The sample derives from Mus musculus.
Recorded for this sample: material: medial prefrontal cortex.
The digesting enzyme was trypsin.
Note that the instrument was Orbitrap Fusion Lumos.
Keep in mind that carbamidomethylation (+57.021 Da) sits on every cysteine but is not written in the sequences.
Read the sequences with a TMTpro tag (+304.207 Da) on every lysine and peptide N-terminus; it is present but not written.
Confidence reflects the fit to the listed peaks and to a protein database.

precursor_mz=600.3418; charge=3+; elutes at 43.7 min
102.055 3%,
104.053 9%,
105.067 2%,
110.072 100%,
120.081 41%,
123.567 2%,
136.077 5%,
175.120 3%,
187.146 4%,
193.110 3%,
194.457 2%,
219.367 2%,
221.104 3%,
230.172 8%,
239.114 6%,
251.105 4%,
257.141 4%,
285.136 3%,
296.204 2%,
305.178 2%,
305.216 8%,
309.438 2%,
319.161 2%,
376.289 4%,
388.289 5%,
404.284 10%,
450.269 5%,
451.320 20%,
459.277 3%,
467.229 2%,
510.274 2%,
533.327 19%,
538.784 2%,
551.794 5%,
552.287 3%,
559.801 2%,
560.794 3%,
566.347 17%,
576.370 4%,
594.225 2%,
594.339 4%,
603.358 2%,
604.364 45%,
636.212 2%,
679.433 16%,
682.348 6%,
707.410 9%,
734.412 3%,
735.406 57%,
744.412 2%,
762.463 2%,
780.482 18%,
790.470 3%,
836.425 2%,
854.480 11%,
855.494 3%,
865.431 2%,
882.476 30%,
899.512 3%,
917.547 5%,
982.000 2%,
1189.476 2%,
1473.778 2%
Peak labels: 451.320 is y1, 566.347 is y2, 679.433 is y3, 780.482 is y4, 917.547 is y5, 459.277 is y5^2+, 404.284 is b1, 533.327 is b2, 604.364 is b3, 735.406 is b4, 882.476 is b5, 510.274 is b6^2+, 560.794 is b7^2+, 450.269 is y5-18^2+, 551.794 is b7-18^2+, 376.289 is a1, 576.370 is a3, 707.410 is a4, 854.480 is a5, 594.339 is parent-18^3+, 221.104 is int HT-18, 239.114 is int HT, 257.141 is int FH-28, 285.136 is int FH, 467.229 is int HTLD, 102.055 is imm E, 104.053 is imm M, 110.072 is imm H, 120.081 is imm F, 305.216 is tag ion
Candidate sequences:
1) VEAMFHTLDK (confidence 99%)
Mods: only the fixed ones
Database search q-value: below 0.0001
Measured neutral mass: 1798.004 Da
Order not shown by the fragments: none